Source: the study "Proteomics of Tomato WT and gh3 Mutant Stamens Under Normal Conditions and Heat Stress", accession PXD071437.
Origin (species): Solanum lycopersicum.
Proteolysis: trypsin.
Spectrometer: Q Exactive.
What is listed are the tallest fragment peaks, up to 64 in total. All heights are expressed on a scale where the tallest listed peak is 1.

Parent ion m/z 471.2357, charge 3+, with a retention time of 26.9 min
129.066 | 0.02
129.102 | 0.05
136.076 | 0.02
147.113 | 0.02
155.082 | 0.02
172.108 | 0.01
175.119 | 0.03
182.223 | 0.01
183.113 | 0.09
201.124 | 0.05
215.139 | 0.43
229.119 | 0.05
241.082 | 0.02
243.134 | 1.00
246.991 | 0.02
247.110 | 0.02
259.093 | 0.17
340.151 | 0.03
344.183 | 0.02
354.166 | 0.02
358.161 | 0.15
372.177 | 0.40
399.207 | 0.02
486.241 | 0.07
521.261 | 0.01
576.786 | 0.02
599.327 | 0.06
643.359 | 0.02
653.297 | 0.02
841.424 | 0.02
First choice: LEQAENQLSHSR 99%
PTMs: none; Formula: C57H94N20O22; Cleavages seen: 7 of 11; Species: Solanum lycopersicum; Precursor neutral mass: 1410.685 Da; Order taken from the database: L1-E2, A4-E5, N6-Q7, H10-S11
Annotation: 175.119 [y1] | 183.113 [internal-LS-18] | 201.124 [internal-LS] | 215.139 [a2] | 243.134 [b2] | 354.166 [b3-17] | 399.207 [y3] | 486.241 [y4] | 521.261 [y9^2] | 599.327 [y5] | 841.424 [y7]